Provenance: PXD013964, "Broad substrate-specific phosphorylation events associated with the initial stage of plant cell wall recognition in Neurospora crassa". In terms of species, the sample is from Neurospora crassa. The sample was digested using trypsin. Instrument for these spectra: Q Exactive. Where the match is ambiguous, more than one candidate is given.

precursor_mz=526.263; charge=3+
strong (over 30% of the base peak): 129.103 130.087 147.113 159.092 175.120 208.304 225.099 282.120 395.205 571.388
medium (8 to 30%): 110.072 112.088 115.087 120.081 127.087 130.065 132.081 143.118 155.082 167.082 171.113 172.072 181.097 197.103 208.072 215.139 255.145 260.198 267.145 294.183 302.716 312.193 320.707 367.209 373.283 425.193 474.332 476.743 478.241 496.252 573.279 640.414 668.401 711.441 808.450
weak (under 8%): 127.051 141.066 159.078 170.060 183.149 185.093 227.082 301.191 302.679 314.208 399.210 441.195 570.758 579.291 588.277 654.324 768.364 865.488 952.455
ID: SHGITTGNAS[Phospho]PTLIK (prob. 99%)
Mods: phosphorylation on S10 | Calculated monoisotopic mass: 1575.7658 Da | Intensity explained: 59% | Protein match: White collar 2 protein (wc-2, P78714) | Order not fixed by the main ion series: S1-H2, T6-G7, A9-S10
Assignments: 225.099 [b2], 147.113 [y1], 282.120 [b3], 129.103 [y1-H2O], 130.087 [y1-NH3], 395.205 [b4], 571.388 [y5], 260.198 [y2], 478.241 [b5-H2O], 110.072 [immonium H], 711.441 [y7-H3PO4], 215.139 [int. IT], 312.193 [int. PTL], 640.414 [y6-H3PO4], 367.209 [a4], 172.072 [int. GN], 197.103 [a2], 143.118 [int. GI-CO], 171.113 [int. GI], 294.183 [int. PTL-H2O], 474.332 [y4], 373.283 [y3], 496.252 [b5], 320.707 [y6-H3PO4++], 654.324 [b7], 768.364 [b8], 141.066 [int. TG-H2O], 579.291 [b6-H2O], 159.078 [int. TG]